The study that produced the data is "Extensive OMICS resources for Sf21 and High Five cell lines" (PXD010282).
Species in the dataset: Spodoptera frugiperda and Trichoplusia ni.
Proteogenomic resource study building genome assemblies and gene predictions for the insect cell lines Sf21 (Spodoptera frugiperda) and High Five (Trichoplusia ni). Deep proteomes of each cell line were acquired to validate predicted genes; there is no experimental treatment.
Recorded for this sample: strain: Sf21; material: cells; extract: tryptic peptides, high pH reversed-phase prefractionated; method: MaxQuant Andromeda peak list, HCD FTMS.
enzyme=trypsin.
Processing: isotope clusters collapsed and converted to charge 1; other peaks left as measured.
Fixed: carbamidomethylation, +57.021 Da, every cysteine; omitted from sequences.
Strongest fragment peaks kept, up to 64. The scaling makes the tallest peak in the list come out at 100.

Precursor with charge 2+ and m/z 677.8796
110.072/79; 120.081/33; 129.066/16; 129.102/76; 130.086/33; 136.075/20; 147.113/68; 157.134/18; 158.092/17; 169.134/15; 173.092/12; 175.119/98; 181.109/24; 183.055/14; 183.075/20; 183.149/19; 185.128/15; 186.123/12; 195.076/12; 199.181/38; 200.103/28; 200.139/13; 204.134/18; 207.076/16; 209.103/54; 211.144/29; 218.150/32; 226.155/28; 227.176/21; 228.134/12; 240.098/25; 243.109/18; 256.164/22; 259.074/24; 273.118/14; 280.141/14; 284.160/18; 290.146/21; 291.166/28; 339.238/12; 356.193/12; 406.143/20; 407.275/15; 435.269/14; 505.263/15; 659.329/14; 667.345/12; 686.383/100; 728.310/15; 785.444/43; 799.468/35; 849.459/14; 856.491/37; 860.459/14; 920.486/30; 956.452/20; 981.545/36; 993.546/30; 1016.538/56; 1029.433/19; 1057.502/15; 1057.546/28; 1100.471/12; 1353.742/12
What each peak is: 110.07 [imm. H] | 129.10 [y1-18] | 130.09 [y1-17] | 147.11 [y1] | 199.18 [a2] | 200.14 [y2-18] | 218.15 [y2] | 227.18 [b2] | 280.14 [internal AHA] | 407.28 [a4] | 435.27 [b4] | 856.49 [y9-64] | 920.49 [y9] | 993.55 [y10-64] | 1057.55 [y10]
Interpretation: LIAHAGSLM[+15.9949]NLAK
ID confidence: 99%
Modifications: oxidation on M9
Chemical formula: C59H103N17O17S
Precursor error: +0.6 ppm
Bond coverage: 5 of 12
Precursor neutral mass: 1353.745 Da